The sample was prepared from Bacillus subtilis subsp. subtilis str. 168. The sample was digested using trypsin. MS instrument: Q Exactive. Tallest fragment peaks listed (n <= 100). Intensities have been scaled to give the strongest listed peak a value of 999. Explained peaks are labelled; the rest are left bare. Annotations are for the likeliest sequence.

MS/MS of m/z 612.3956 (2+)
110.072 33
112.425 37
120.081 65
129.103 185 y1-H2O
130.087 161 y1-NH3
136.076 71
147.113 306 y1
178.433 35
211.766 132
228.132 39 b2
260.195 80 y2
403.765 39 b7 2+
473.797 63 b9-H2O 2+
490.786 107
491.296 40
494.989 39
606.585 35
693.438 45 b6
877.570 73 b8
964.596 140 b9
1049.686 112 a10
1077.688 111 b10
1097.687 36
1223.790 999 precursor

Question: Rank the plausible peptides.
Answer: INIRPVIASIK
ID confidence: 99%
Other candidates: none found

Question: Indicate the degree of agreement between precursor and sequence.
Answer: The mass error is +0.4 ppm, as the calculated m/z is 612.3953.

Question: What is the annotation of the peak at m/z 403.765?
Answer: Ion: b7 2+. m/z: 403.765. Corresponds to the first 7 residues (INIRPVI), charge 2+.